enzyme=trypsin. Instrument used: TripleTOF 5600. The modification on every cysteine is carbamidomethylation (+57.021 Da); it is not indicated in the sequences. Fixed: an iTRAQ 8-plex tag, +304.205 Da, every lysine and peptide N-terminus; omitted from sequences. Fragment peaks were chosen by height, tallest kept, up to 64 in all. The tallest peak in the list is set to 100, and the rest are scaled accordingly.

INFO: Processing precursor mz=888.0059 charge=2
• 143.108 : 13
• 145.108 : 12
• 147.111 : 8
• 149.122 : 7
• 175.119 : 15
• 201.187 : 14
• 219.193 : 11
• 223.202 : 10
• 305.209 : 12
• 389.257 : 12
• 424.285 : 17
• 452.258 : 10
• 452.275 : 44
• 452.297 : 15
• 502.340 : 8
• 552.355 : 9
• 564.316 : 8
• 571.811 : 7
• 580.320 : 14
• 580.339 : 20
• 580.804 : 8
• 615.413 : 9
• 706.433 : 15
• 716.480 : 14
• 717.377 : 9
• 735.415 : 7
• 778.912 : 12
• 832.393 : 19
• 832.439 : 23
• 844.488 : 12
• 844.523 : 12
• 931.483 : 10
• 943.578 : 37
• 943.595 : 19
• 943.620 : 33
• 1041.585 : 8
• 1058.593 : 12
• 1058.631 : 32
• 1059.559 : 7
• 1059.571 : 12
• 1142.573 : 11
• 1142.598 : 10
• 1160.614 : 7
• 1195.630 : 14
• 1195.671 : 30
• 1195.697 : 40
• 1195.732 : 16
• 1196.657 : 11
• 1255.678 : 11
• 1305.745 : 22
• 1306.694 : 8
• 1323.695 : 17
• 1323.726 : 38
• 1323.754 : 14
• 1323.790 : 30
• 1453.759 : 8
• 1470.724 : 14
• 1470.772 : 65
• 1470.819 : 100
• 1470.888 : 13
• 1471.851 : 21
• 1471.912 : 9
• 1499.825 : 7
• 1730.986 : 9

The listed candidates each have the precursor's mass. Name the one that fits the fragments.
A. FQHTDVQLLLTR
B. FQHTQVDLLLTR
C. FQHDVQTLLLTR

Option C. The counts of b and y ions that match are 12 for A, 12 for B and 18 for C.

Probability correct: 99%
Peak identities:
mz,ion
175.119,y(1)
389.257,y(3)
424.285,a(1)
452.275,b(1)
502.340,y(4)
552.355,a(2)
580.339,b(2)
580.804,b(7) 2+
615.413,y(5)
716.480,y(6)
832.439,b(4)
844.523,y(7)
931.483,b(5)
943.595,y(8)
1041.585,y(9)-NH3
1058.631,y(9)
1059.559,b(6)
1142.598,b(7)-H2O
1160.614,b(7)
1195.671,y(10)
1255.678,b(8)-H2O
1305.745,y(11)-H2O
1306.694,y(11)-NH3
1323.726,y(11)
1471.851,a(10)
1499.825,b(10)